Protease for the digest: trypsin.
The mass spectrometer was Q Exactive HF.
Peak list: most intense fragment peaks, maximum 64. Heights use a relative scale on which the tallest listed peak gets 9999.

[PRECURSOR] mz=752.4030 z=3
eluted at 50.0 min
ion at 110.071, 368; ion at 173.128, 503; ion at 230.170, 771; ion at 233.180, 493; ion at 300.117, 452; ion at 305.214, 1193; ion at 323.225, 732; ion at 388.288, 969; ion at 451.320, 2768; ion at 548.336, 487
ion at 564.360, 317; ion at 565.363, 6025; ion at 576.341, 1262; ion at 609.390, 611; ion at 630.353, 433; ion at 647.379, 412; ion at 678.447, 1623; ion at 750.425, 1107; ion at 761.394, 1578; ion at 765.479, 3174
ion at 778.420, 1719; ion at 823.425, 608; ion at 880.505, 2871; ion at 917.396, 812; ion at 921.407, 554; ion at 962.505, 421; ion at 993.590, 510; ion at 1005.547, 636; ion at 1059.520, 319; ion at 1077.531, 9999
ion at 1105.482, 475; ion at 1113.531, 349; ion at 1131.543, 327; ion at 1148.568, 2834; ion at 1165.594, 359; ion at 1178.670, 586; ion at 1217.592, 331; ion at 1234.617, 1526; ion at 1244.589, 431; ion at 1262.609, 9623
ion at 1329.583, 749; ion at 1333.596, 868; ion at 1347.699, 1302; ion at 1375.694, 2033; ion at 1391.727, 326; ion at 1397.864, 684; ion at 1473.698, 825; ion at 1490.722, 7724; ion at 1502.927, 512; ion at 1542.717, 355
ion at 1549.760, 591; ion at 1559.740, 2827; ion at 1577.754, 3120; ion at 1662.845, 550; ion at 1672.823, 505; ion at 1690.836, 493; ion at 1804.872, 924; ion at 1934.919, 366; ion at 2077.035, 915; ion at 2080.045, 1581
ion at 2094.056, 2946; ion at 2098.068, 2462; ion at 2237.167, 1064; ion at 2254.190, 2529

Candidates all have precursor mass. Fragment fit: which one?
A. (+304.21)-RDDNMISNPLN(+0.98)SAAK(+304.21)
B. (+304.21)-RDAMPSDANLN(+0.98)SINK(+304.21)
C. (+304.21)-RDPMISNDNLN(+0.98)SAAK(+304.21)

The answer is B.

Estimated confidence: confident, 99%
Matched peaks:
1077.53	b7
1262.61	b9
1490.72	b11
565.36	y2
765.48	y4
1577.75	b12
880.51	y5
1148.57	b8
1559.74	b12-H2O
451.32	y1
1375.69	b10
778.42	b4
678.45	y3
761.39	b4-NH3
1234.62	a9
1347.70	a10
576.34	b2
305.21	tag ion
750.43	a4
1804.87	b14
1473.70	b11-NH3
1549.76	a12
1178.67	y8
1662.85	y13-NH3
993.59	y6
1672.82	b13-H2O
1690.84	b13
548.34	y2-NH3
300.12	internal PSD
630.35	b3-NH3
962.51	b6
647.38	b3
1131.54	b8-NH3
1059.52	b7-H2O